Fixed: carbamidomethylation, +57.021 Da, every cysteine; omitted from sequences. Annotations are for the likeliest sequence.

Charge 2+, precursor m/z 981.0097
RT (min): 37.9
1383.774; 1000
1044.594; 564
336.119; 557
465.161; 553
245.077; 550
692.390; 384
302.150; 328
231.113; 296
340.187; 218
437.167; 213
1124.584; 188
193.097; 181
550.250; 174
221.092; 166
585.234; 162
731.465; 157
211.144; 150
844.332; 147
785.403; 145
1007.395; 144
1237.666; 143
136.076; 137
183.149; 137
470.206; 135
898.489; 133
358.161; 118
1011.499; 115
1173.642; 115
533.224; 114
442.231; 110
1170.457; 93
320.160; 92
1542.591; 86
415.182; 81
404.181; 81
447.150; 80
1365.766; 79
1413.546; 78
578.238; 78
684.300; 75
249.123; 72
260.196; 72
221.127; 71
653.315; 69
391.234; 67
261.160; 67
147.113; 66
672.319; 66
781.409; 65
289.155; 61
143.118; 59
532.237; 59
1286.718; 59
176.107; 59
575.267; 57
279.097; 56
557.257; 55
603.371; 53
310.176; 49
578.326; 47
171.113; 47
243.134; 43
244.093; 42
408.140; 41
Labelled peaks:
- y1, 147.11
- y2, 260.20
- y5, 603.37
- y6, 731.47
- y9, 1044.59
- y10, 1173.64
- y11, 1286.72
- y12, 1383.77
- y12++, 692.39
- b2, 221.09
- b3, 336.12
- b4, 465.16
- y12-H2O, 1365.77
- b4-H2O, 447.15
- a2, 193.10
- a4, 437.17
- int(IP-CO), 183.15
- int(IP), 211.14
- int(EI), 243.13
- int(DE), 245.08
- int(YD), 279.10
- int(EIP), 340.19
- int(DEI), 358.16
- int(YDE), 408.14
- int(PTDK), 442.23
- int(PLEPTD), 653.32
- int(PTDKTE), 672.32
- immonium Y, 136.08
Top candidate: GYDEIPLEPTDKTEILK
Estimated probability: 99%
Chemical formula: C88H141N19O31 | Precursor mass error: +0.4 ppm | Explained intensity: 61% | Precursor neutral mass: 1960.005 Da | Residues whose order the peaks leave open: G1-Y2, P9-D11, T13-I15
Apparently also in the isolation window: FTAVEDQYYCVDCYK (2+), giving b2 249.12, y2 310.18, b3 320.16, y3 470.21, y4 585.23, y5 684.30, y6 844.33, y7 1007.40, y8 1170.46, y10 1413.55, y11 1542.59

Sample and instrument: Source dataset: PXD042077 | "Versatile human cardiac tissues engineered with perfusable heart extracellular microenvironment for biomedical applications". The sample derives from Sus scrofa domesticus. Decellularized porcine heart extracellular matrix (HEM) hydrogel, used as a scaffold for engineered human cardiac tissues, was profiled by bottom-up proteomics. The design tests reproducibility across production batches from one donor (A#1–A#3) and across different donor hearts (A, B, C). The sample: material: decellularized heart extracellular matrix hydrogel. The peptides result from digestion with trypsin. Fragmentation by HCD; spectra measured on Q Exactive HF.